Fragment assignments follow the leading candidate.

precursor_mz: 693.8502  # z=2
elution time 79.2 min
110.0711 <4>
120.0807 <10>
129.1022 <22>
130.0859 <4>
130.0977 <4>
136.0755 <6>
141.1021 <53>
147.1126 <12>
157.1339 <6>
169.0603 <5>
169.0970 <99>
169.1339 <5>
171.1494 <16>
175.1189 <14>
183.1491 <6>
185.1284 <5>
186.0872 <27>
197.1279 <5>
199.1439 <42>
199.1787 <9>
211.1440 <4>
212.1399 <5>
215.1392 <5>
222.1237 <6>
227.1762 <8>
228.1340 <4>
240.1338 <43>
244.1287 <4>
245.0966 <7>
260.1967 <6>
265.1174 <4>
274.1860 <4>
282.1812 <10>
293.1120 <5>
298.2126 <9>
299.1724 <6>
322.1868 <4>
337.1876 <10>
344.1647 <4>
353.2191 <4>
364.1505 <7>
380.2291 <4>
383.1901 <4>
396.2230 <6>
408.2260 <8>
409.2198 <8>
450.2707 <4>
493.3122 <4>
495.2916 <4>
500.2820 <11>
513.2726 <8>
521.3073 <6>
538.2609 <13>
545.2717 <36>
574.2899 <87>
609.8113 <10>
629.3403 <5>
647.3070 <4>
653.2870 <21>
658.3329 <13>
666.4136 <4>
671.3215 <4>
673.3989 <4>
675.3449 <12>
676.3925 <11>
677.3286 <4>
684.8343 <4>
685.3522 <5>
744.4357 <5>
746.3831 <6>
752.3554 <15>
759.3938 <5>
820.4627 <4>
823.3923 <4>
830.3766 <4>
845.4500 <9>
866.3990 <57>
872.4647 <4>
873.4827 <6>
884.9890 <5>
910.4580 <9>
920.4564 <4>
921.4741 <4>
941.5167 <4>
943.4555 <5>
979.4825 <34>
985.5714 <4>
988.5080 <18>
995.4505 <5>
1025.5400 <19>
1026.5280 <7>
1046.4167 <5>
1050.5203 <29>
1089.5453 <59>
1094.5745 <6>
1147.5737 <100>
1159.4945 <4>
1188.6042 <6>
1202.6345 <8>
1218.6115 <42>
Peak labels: 175.12: y1 +R, 322.19: y2 +F, 409.22: y3 +S, 538.26: y4 +E, 653.29: y5 +D, 752.36: y6 +V, 866.40: y7 +N, 979.48: y8 +I, 1050.52: y9 +A, 1147.57: y10 +P, 574.29: y10 2+, 1218.61: y11 +A, 609.81: y11 2+, 658.33: y12 2+ +P, 169.10: b2 +AP, 240.13: b3 +A, 337.19: b4 +P, 408.23: b5 +A, 521.31: b6 +I, 222.12: b3-H2O, 141.10: a2, 212.14: a3, 380.23: a5, 493.31: a6, 157.13: int AI-CO, 185.13: int AI, 228.13: int IN, 282.18: int PAI, 353.22: int APAI, 364.15: int ESF, 396.22: int PAIN, 450.27: int PAPAI, 495.29: int PAINV, 120.08: immonium F
Peptide: APAPAINVDESFR
Estimated confidence: 0.99
Lower-ranked matches: none
Calculated monoisotopic mass: 1385.6939 Da
Intensity explained: 57%
Bonds covered: 12 of 12
Neutral mass: 1385.686 Da
Probable co-eluting peptide: ANLTDEAYHLIK, 2+, precursor 694.36. Ions: 147.11: y1, 186.09: b2, 260.20: y2, 299.17: b3, 673.40: y5, 744.44: y6, 873.48: y7, 988.51: y8, 1202.63: y10

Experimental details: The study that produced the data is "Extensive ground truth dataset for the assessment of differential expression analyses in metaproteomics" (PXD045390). Protease: trypsin. The instrument in this experiment was Orbitrap Exploris 480; ions were fragmented by HCD.